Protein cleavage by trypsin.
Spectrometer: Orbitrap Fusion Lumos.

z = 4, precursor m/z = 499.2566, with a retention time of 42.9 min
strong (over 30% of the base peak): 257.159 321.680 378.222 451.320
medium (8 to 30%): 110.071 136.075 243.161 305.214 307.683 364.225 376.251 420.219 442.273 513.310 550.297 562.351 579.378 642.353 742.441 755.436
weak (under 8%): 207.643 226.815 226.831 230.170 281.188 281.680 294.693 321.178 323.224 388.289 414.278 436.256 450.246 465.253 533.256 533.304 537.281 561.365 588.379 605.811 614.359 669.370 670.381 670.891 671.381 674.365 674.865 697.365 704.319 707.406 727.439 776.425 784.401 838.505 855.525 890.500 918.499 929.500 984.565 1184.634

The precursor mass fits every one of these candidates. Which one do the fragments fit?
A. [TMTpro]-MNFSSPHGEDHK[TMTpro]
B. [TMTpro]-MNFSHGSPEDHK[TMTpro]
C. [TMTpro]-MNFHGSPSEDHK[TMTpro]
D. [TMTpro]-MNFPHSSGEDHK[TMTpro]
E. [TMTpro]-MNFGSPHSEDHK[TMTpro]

B, i.e. [TMTpro]-MNFSHGSPEDHK[TMTpro]. Compare the matched b and y ions: 8 for A, 12 for B, 6 for C, 6 for D and 6 for E.

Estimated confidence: 99%
Fragment ions: 110.071 = Imm-H; 294.693 = y2++; 305.214 = whole tag; 436.256 = b1; 451.320 = y1; 465.253 = y5++; 533.256 = b7++; 537.281 = y7++; 550.297 = b2; 588.379 = y2; 605.811 = y8++; 669.370 = a3; 697.365 = b3; 784.401 = b4; 929.500 = y5
Further peaks fit a co-eluting peptide: [TMTpro]-AHELYQK[TMTpro] (3+), giving 513.310 = b2; 579.378 = y2; 642.353 = b3; 742.441 = y3; 755.436 = b4; 855.525 = y4; 918.499 = b5; 984.565 = y5